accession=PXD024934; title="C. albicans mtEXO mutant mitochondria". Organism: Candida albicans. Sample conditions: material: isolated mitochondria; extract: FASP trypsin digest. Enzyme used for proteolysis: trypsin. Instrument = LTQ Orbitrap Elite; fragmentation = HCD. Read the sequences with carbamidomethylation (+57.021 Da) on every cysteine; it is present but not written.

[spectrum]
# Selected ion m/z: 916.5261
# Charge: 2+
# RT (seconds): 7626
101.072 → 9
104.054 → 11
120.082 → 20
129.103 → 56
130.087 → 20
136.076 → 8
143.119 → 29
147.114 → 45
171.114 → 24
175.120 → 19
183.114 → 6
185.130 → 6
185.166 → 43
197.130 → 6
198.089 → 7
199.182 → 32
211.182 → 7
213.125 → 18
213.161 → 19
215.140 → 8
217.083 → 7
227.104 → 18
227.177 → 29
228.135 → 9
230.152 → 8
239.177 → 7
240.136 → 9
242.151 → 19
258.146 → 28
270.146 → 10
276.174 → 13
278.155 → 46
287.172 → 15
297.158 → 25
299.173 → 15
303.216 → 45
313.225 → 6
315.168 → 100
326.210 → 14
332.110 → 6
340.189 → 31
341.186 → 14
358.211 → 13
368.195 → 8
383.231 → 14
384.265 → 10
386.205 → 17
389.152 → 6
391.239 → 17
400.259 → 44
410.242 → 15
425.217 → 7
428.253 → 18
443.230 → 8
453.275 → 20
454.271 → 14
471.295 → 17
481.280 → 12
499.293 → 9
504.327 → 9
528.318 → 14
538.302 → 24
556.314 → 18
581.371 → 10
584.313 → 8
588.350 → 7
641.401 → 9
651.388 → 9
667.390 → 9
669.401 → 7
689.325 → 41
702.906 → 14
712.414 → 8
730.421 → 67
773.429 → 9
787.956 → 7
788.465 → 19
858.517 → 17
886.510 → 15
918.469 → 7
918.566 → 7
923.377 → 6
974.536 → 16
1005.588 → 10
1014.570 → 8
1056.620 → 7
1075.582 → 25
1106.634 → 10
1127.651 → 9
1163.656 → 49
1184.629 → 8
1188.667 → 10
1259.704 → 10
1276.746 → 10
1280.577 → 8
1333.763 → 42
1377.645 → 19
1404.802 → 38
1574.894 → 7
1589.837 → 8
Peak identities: 147.114 is y1 | 278.155 is y2 | 391.239 is y3 | 504.327 is y4 | 730.421 is y6 | 858.517 is y7 | 1005.588 is y8 | 1106.634 is y9 | 1163.656 is y10 | 1276.746 is y11 | 1333.763 is y12 | 667.390 is y12^2 | 1404.802 is y13 | 702.906 is y13^2 | 1574.894 is y15 | 787.956 is y15^2 | 258.146 is b3 | 315.168 is b4 | 428.253 is b5 | 499.293 is b6 | 556.314 is b7 | 669.401 is b8 | 974.536 is b11 | 129.103 is y1-H2O | 130.087 is y1-NH3 | 712.414 is y6-H2O | 1259.704 is y11-NH3 | 240.136 is b3-H2O | 297.158 is b4-H2O | 410.242 is b5-H2O | 481.280 is b6-H2O | 538.302 is b7-H2O | 651.388 is b8-H2O | 230.152 is a3 | 287.172 is a4 | 400.259 is a5 | 471.295 is a6 | 528.318 is a7 | 641.401 is a8 | 143.119 is internal GI-CO | 171.114 is internal GI | 185.130 is internal IA | 199.182 is internal LI-CO | 227.104 is internal PE | 227.177 is internal LI | 228.135 is internal GIG | 242.151 is internal GIA | 276.174 is internal FK | 299.173 is internal GIAG | 340.189 is internal PEL | 453.275 is internal PELI | 584.313 is internal PELIM | 104.054 is M immonium | 120.082 is F immonium
Match: SGIGIAGIGTFKPELIMK (secure)
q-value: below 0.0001
Measured neutral mass: 1831.038 Da
Order not shown by the fragments: S1-I3, P13-E14
Probable second peptide in the scan: IVSEDCLLQVDQSAITGESLAVDKR/3 at m/z 916.14, with 175.120 is y1 | 213.161 is b2 | 303.216 is y2 | 588.350 is y5 | 788.465 is y7 | 1075.582 is y10 | 1188.667 is y11